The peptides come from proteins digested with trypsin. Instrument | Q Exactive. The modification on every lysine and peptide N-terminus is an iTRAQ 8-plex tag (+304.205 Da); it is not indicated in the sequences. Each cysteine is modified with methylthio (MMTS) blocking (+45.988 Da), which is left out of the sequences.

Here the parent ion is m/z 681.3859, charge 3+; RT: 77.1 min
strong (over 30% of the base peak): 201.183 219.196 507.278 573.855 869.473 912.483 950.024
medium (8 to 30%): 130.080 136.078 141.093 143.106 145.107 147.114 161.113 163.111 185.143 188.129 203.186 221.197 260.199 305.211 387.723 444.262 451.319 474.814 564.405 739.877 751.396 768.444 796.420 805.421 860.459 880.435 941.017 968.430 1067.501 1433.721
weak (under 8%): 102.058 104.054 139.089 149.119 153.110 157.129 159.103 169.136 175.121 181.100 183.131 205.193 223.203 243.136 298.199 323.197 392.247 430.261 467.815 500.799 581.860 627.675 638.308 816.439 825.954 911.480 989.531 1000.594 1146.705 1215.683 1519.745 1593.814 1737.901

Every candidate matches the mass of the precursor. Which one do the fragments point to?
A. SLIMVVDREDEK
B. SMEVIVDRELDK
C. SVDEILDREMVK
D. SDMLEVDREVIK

D
The counts of b and y ions that match are 4 for A, 5 for B, 4 for C and 13 for D.

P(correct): 99%
Annotated peaks: 104.05 imm. M, 305.21 cleaved tag, 392.25 b1, 451.32 y1, 474.81 y5(2+), 507.28 b2, 564.41 y2, 581.86 y7(2+), 638.31 b3, 739.88 b10(2+), 751.40 b4, 768.44 y10(2+), 796.42 b11(2+), 825.95 y11(2+), 880.44 b5